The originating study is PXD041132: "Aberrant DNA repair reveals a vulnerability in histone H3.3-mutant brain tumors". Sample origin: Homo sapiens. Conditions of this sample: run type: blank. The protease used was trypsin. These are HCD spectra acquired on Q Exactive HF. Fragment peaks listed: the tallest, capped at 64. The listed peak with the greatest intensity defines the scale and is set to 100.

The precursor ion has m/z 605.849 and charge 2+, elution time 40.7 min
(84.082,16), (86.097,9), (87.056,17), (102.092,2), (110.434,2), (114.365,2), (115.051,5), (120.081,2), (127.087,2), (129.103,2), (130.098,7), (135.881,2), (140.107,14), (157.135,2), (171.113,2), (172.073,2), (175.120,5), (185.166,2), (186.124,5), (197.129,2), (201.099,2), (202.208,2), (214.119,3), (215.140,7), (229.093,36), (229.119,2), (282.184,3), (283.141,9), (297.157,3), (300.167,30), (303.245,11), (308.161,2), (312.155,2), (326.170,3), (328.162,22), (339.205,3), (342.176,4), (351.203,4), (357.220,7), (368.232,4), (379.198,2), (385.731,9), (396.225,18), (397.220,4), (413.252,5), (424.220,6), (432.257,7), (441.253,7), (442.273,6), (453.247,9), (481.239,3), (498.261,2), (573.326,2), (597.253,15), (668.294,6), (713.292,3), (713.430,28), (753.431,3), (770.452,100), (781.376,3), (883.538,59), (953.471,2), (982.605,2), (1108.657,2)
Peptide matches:
- GGNVLGPK(+56.03)SVAR	90%
Mods: propionylation on K8
Cleavages seen: 7 of 11
Protein match: Large ribosomal subunit protein eL8 (RPL7A, P62424)
Residues: 238-249
Organism: Homo sapiens
Specificity: one end was not made by the enzyme
Order not fixed by the main ion series: P7-K8, S9-A11
Fragment annotation: 175.120 [y1], 432.257 [y4], 713.430 [y6], 357.220 [y6++], 770.452 [y7], 385.731 [y7++], 883.538 [y8], 442.273 [y8++], 982.605 [y9], 115.051 [b2], 229.093 [b3], 328.162 [b4], 753.431 [y7-NH3], 424.220 [b5-NH3], 481.239 [b6-NH3], 87.056 [a2], 201.099 [a3], 300.167 [a4], 171.113 [internal-LG], 172.073 [internal-GN], 186.124 [internal-NV-CO], 214.119 [internal-NV], 339.205 [internal-GPK(+56.03)], 86.097 [imm(L/I)]